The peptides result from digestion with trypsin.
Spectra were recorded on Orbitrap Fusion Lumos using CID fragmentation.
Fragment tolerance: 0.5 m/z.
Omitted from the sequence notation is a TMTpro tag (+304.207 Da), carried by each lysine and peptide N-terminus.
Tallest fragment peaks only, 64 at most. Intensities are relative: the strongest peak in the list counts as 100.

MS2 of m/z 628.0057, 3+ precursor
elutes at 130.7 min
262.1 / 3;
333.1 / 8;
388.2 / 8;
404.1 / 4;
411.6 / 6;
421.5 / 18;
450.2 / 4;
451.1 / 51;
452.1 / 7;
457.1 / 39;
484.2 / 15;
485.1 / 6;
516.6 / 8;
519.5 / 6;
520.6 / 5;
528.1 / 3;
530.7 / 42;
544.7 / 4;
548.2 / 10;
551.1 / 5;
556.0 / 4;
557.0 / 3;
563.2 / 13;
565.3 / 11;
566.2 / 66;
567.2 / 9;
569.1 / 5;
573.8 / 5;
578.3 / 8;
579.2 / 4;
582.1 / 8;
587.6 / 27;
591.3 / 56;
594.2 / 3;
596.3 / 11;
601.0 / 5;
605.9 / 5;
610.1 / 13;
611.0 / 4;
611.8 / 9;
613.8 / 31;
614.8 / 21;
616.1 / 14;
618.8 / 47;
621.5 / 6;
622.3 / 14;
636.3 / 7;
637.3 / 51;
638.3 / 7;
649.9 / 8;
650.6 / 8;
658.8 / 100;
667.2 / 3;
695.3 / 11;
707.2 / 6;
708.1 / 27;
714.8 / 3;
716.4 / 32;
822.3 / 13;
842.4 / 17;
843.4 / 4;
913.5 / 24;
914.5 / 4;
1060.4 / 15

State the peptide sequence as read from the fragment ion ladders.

In neutral form, the 3+ precursor at m/z 628.0057 has a mass of 1880.995 Da.

y series from the C-terminal end, starting value H2O + H+ (19.018):
y1 451.1: +432.1 = K(+304.21)
y2 566.2: +115.1 = D
y3 637.3: +71.1 = A
y5 822.3: +185.0 = a gap (could be A + N, or G + Q, in either order)
MH+ - last y ion: 1059.7 = residues left unassigned

b ions: N-terminus first, starting mass one proton (1.007):
b2 582.1: +581.1 = a gap (could be N + Y, after taking off the terminal +304.21, in either order)
b3 695.3: +113.2 = L/I
b4 842.4: +147.1 = maybe F, or M(+15.99)
b5 913.5: +71.1 = A
b6 1060.4: +146.9 = F

Partial sequence: <gap 581.1>L<gap 147.1>AF<gap 185.0>ADK. Any L could be I.

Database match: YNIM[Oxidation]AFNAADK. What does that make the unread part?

[TMTpro]-YN accounts for the 581.1 gap (calc. 581.313).
M[Oxidation] accounts for the 147.1 gap (calc. 147.035).
NA accounts for the 185.0 gap (calc. 185.080).
The peptide's calculated mass is 1880.995 Da.

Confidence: near certain
Fragment assignments: 411.6 is y5^2; 451.1 is y1; 452.1 is y1 iso1; 457.1 is b5^2; 530.7 is b6^2; 548.2 is y2-H2O; 566.2 is y2; 567.2 is y2 iso1; 582.1 is b2; 587.6 is b7^2; 594.2 is y8^2; 622.3 is precursor-H2O^3; 637.3 is y3; 638.3 is y3 iso1; 649.9 is b9-H2O^2; 650.6 is y9^2; 658.8 is b9^2; 667.2 is a3; 695.3 is b3; 716.4 is b10^2; 822.3 is y5; 842.4 is b4; 843.4 is b4 iso1; 913.5 is b5; 914.5 is b5 iso1; 1060.4 is b6